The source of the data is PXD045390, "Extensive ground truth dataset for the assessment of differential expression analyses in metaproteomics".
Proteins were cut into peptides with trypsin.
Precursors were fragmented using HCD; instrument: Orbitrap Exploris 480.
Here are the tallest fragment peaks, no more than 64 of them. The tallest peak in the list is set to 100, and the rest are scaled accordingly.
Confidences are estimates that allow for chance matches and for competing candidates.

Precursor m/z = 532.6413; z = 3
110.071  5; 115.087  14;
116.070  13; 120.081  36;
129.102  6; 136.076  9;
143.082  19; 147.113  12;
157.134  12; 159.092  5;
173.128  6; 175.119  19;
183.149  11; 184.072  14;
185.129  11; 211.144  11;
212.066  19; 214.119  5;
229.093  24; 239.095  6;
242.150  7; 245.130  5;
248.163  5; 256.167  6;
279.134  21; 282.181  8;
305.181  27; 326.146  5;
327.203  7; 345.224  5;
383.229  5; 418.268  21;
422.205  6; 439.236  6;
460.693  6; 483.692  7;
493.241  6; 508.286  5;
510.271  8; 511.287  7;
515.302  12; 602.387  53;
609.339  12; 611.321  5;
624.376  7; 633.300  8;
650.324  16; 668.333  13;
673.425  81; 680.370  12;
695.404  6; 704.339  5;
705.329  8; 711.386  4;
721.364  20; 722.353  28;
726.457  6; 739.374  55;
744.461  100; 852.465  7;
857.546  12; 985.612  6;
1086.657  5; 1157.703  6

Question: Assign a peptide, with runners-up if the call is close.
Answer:
- NNPLATGAIAAALLGTK, probability 99%

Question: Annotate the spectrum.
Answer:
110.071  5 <?>; 115.087  14 <?>;
116.070  13 <y(2)-NH3++>; 120.081  36 <?>;
129.102  6 <y(1)-H2O>; 136.076  9 <?>;
143.082  19 <?>; 147.113  12 <y(1)>;
157.134  12 <int(LA-CO)>; 159.092  5 <?>;
173.128  6 <?>; 175.119  19 <?>;
183.149  11 <int(PL-CO)>; 184.072  14 <?>;
185.129  11 <int(LA)>; 211.144  11 <int(PL)>;
212.066  19 <b(2)-NH3>; 214.119  5 <int(AAA)>;
229.093  24 <b(2)>; 239.095  6 <?>;
242.150  7 <?>; 245.130  5 <?>;
248.163  5 <y(2)>; 256.167  6 <int(AIA)>;
279.134  21 <?>; 282.181  8 <int(PLA)>;
305.181  27 <y(3)>; 326.146  5 <b(3)>;
327.203  7 <int(AIAA)>; 345.224  5 <?>;
383.229  5 <int(PLAT)>; 418.268  21 <y(4)>;
422.205  6 <b(4)-NH3>; 439.236  6 <b(4)>;
460.693  6 <?>; 483.692  7 <?>;
493.241  6 <b(5)-NH3>; 508.286  5 <?>;
510.271  8 <b(5)>; 511.287  7 <int(PLATGA)>;
515.302  12 <?>; 602.387  53 <y(6)>;
609.339  12 <?>; 611.321  5 <b(6)>;
624.376  7 <?>; 633.300  8 <?>;
650.324  16 <b(7)-H2O>; 668.333  13 <b(7)>;
673.425  81 <y(7)>; 680.370  12 <?>;
695.404  6 <?>; 704.339  5 <?>;
705.329  8 <?>; 711.386  4 <?>;
721.364  20 <b(8)-H2O>; 722.353  28 <b(8)-NH3>;
726.457  6 <y(8)-H2O>; 739.374  55 <b(8)>;
744.461  100 <y(8)>; 852.465  7 <b(9)>;
857.546  12 <y(9)>; 985.612  6 <y(11)>;
1086.657  5 <y(12)>; 1157.703  6 <y(13)>
Apparently also in the isolation window: AAVETVSLFATYLGR (3+), giving b(2) 143.08, y(1) 175.12, b(3) 242.15, y(3) 345.22, y(4) 508.29, y(5) 609.34, y(6) 680.37